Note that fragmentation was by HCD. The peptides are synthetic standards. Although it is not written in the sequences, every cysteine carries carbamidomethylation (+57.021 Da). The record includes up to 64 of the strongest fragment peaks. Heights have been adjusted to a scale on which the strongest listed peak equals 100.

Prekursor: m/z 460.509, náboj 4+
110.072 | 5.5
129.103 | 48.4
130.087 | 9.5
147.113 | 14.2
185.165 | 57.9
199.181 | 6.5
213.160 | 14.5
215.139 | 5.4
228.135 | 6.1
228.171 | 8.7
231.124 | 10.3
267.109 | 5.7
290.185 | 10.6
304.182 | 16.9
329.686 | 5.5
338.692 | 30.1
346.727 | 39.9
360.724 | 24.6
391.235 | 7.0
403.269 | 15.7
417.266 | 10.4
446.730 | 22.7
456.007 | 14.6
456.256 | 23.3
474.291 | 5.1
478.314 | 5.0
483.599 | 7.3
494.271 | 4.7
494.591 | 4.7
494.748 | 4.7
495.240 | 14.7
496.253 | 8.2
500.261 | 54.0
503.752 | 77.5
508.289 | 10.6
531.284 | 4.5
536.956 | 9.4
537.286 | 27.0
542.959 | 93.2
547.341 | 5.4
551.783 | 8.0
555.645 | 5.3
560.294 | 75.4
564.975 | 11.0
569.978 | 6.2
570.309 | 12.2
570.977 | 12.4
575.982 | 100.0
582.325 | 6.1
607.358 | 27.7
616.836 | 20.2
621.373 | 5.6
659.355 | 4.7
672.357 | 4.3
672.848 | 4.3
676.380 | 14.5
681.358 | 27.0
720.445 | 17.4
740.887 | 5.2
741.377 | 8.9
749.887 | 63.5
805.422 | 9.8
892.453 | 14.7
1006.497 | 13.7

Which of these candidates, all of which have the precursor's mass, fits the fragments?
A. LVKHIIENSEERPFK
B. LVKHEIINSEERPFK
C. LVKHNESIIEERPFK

B
Totals of matched b and y ions: 22 for A, 28 for B and 16 for C.

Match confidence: 0.99
Fragment assignments: imm H (110.072); y1-H2O (129.103); y1-NH3 (130.087); y1 (147.113); a2 (185.165); b2 (213.160); internal IN (228.135); internal VK (228.171); internal HE (267.109); b5 2+ (304.182); y5-H2O 2+ (329.686); y5 2+ (338.692); b6 2+ (360.724); y3 (391.235); b7 2+ (417.266); y7 2+ (446.730); prec-H2O 4+ (456.007); prec-NH3 4+ (456.256); b8 2+ (474.291); b4 (478.314); b12 3+ (483.599); internal VKHE (494.271); y8-H2O 2+ (494.748); y8-NH3 2+ (495.240); y12 3+ (500.261); y8 2+ (503.752); internal KHEI (508.289); y13 3+ (542.959); y4 (547.341); y9-NH3 2+ (551.783); y9 2+ (560.294); b14 3+ (564.975); y14 3+ (575.982); b10 2+ (582.325); b5 (607.358); y10 2+ (616.836); y5-NH3 (659.355); y11-H2O 2+ (672.357); y11-NH3 2+ (672.848); y5 (676.380); y11 2+ (681.358); b6 (720.445); y12-H2O 2+ (740.887); y12-NH3 2+ (741.377); y12 2+ (749.887); y6 (805.422); y7 (892.453); y8 (1006.497)